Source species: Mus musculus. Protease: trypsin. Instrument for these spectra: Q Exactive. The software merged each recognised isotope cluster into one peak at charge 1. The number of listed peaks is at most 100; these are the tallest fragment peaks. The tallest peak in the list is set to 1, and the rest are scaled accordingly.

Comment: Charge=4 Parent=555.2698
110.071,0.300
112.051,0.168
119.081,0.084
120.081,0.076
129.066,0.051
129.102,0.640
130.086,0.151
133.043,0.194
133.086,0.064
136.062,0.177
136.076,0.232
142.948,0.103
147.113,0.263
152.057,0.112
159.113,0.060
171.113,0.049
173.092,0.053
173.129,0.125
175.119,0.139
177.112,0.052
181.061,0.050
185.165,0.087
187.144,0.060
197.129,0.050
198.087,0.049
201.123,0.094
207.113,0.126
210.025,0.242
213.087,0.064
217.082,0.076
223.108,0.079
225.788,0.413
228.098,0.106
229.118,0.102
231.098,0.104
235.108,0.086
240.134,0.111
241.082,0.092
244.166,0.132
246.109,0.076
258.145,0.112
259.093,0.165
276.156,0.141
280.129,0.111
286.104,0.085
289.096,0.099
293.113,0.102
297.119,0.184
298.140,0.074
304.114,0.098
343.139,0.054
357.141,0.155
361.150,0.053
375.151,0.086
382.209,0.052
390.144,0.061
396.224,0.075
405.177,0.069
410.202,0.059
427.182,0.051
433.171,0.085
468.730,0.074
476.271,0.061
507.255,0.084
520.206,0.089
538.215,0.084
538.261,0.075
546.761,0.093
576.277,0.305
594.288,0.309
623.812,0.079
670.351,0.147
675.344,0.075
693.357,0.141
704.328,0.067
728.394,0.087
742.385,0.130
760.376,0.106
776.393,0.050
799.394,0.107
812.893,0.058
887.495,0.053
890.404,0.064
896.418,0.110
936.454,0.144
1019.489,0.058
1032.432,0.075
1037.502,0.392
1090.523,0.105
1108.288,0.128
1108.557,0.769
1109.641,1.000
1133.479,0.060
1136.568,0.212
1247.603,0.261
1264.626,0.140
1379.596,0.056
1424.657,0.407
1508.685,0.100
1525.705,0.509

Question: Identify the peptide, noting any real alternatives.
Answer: KSYQSVTC(+57.02)QVTHEGHTVEK (prob. 99%)

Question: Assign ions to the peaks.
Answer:
110.071  imm H
129.102  y(1)-H2O
130.086  y(1)-NH3
133.043  imm C(cam)
136.076  imm Y
147.113  y(1)
258.145  y(2)-H2O
276.156  y(2)
390.144  internal-TC(+57.02)Q
468.730  y(8)^2
476.271  y(4)
507.255  b(4)
576.277  b(5)-H2O
594.288  b(5)
623.812  y(11)-H2O^2
670.351  y(6)
675.344  b(6)-H2O
693.357  b(6)
776.393  b(7)-H2O
799.394  y(7)
812.893  y(14)^2
936.454  y(8)
1019.489  y(9)-H2O
1037.502  y(9)
1136.568  y(10)
1247.603  y(11)-NH3
1264.626  y(11)
1424.657  y(12)
1508.685  y(13)-NH3
1525.705  y(13)